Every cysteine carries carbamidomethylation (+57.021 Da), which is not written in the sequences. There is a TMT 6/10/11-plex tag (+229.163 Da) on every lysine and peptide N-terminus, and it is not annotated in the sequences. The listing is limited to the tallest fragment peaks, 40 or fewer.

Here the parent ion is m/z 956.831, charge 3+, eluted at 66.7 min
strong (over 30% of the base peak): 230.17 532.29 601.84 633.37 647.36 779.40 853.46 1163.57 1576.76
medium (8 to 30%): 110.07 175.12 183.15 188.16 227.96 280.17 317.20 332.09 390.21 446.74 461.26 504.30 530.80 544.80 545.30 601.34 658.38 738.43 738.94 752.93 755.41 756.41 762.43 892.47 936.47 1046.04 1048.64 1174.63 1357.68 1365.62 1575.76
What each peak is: 175.12 y1 | 230.17 tag ion | 317.20 b1 | 390.21 y3 | 461.26 b3 | 504.30 a4 | 532.29 b4 | 647.36 b9++ | 762.43 int PGSYK | 779.40 y6 | 853.46 b13++ | 936.47 b8 | 1163.57 y10 | 1365.62 y12 | 1575.76 y14 | 1576.76 y14 iso1
Peptide matches: {"SSGAPGSYKPISDPTADFLESQR": "90%"}
Modifications: only the fixed ones | Formula: C120[13C]8H200N30[15N]2O42 | Calculated monoisotopic mass: 2867.4707 Da | Share of listed intensity explained: 58% | Bonds covered: 10 of 22 | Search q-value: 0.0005 | From protein: Protein 4.1 homolog (cora, Q9V8R9) | Protein positions: 696-718 | Order not shown by the fragments: S2-G3, P5-Y8, P10-I11, S12-D13, P14-D17, F18-E20, S21-Q22

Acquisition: Derived from Drosophila melanogaster. Sample conditions: material: embryos; time: 18-24 h after egg laying; extract: anti-HA immunoprecipitation; mixed conditions: BRWD3-HA IP and Oregon-R control IP, 3 replicates each. For digestion, trypsin was used. Instrument and fragmentation method: Orbitrap Fusion, HCD.